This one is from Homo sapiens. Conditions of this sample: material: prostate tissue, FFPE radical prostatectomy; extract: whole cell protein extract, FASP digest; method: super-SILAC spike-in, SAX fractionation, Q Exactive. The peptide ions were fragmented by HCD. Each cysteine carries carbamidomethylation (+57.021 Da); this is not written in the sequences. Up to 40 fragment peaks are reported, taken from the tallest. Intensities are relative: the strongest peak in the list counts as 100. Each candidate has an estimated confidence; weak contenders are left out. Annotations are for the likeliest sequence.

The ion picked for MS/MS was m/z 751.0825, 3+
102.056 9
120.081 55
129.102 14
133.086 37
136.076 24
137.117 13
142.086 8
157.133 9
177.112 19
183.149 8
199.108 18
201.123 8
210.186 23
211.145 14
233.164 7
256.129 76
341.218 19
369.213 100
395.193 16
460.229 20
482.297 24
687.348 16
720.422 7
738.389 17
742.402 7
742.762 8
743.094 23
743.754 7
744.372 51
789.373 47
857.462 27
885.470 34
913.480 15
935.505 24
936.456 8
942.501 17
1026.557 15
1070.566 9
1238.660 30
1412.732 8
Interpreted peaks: immonium F (120.08); b_1 (142.09); internal LP-28 (183.15); b_2 (199.11); internal LP (211.15); b_3 (256.13); a_4 (341.22); b_4 (369.21); y_6 (460.23); b_5 (482.30); y_9 (687.35); y_10 (744.37); y_11 (857.46); y_21^2+ (885.47); y_14 (1070.57); b_13 (1238.66); y_18 (1412.73)
ID: (ac)-VGGLLPLFSSPAGGVLGGGLGGGGGR
Probability correct: 90%
Competing matches: none in contention
PTMs: acetylation on the N-terminus; Mass error: +6.0 ppm; Intensity explained: 58%; Bond coverage: 12 of 25; From protein: Mannosyl-oligosaccharide 1,2-alpha-mannosidase IA (MAN1A1, P33908); Protein's organism: Homo sapiens; Observed mass: 2250.226 Da